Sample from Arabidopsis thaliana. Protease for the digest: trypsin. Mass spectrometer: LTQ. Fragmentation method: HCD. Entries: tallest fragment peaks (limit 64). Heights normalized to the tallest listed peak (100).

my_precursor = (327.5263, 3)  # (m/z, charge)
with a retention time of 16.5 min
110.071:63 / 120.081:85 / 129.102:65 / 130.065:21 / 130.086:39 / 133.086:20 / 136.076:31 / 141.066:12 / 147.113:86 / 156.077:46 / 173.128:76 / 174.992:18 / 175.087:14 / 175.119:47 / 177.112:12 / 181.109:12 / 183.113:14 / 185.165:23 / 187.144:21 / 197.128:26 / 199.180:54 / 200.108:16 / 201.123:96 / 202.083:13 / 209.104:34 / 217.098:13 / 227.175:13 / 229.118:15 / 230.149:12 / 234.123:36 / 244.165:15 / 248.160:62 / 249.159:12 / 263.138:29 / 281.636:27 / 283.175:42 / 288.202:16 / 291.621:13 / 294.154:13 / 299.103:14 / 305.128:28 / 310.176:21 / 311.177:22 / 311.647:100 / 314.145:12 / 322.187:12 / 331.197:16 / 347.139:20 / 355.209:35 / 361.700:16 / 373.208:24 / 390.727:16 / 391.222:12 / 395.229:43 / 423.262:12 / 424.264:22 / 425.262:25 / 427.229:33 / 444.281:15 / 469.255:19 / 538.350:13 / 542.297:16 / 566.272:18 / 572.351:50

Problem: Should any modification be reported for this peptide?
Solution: No modification to report.

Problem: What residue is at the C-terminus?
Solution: Arginine (R).

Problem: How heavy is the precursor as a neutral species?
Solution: The m/z less the proton mass (1.00728), all multiplied by 3, is 979.557 Da.

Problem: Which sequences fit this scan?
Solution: SIAHGINLR
How sure: 0.99
Competing matches: n/a

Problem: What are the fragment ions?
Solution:
  175.12 y1 +R
  288.20 y2 +L
  572.35 y5 +GIN
  355.21 y6 2+ +H
  390.73 y7 2+ +A
  201.12 b2 +SI
  183.11 b2-H2O
  173.13 a2
  244.17 a3
  322.19 IAH internal
  110.07 imm. H

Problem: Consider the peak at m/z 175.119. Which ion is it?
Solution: m/z 175.119 is labelled y1, which refers to the last residue (R), charge 1+.

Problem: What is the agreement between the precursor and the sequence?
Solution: The calculated m/z equals 327.5260; accordingly, the error equals +0.8 ppm.

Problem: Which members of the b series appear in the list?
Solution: b2.